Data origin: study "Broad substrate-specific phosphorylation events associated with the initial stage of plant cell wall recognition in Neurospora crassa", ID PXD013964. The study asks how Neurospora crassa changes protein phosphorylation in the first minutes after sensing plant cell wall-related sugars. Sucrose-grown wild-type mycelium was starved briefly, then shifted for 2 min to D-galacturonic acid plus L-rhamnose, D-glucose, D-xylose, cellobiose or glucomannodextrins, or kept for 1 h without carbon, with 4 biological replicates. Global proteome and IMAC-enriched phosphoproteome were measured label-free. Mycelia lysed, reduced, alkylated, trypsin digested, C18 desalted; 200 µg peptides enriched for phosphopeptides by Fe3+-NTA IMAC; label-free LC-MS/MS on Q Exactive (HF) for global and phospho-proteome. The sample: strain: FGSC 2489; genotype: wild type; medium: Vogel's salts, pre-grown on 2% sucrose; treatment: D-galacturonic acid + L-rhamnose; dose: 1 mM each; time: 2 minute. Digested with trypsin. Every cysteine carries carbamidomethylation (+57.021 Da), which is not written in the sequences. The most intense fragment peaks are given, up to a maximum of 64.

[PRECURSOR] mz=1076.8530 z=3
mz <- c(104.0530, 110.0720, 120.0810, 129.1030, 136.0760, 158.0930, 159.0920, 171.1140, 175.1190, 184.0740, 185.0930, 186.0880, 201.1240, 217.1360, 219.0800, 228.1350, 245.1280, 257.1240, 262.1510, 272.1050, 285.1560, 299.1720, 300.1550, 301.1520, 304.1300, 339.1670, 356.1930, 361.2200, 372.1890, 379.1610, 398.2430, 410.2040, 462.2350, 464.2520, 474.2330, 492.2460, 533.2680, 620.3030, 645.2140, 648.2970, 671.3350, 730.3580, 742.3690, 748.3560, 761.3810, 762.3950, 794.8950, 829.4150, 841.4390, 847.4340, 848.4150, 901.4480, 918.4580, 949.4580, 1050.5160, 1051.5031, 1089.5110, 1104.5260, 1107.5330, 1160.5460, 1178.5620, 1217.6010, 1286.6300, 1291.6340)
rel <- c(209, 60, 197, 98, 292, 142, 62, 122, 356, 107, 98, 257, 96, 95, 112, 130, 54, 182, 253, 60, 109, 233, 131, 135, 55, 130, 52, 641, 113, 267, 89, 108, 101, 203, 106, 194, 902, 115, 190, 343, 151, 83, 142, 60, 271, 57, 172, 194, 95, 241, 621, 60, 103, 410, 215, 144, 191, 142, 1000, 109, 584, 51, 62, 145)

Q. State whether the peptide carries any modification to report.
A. No.

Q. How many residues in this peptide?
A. The peptide is 32 residues long.

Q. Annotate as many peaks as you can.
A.
m/z 104.0530: imm(M)
m/z 136.0760: imm(Y)
m/z 158.0930: y1-NH3
m/z 171.1140: GI internal
m/z 175.1190: y1
m/z 186.0880: NA internal
m/z 201.1240: LS internal
m/z 219.0800: MS internal
m/z 228.1350: QV internal
m/z 245.1280: y2-NH3
m/z 257.1240: QQ internal
m/z 262.1510: y2
m/z 285.1560: VNA internal
m/z 299.1720: GIQ internal
m/z 300.1550: GEL internal
m/z 301.1520: SVN internal
m/z 304.1300: b3-H2O
m/z 356.1930: QQV internal
m/z 361.2200: y3
m/z 372.1890: y7-H2O++
m/z 379.1610: b4
m/z 462.2350: YGIQ internal
m/z 464.2520: a5
m/z 474.2330: b5-H2O
m/z 492.2460: b5
m/z 533.2680: y5
m/z 620.3030: b6
m/z 648.2970: y6
m/z 730.3580: b7-H2O
m/z 748.3560: b7
m/z 761.3810: y7
m/z 829.4150: b8-H2O
m/z 847.4340: b8
m/z 848.4150: y8
m/z 901.4480: b9-NH3
m/z 918.4580: b9
m/z 949.4580: y9
m/z 1050.5160: y10
m/z 1089.5110: y11-H2O
m/z 1104.5260: b11
m/z 1107.5330: y11
m/z 1160.5460: y12-H2O
m/z 1178.5620: y12
m/z 1217.6010: b12
m/z 1286.6300: b13-H2O
m/z 1291.6340: y13

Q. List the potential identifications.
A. {"ASYGIQQVAGELSVNAMSMLAGTTSLDGDVSR": "very high"}

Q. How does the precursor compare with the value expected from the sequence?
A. The error is -2.1 ppm relative to the theoretical m/z of 1076.8552.

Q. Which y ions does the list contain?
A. y1, y2, y3, y5, y6, y7, y8, y9, y10, y11, y12 and y13.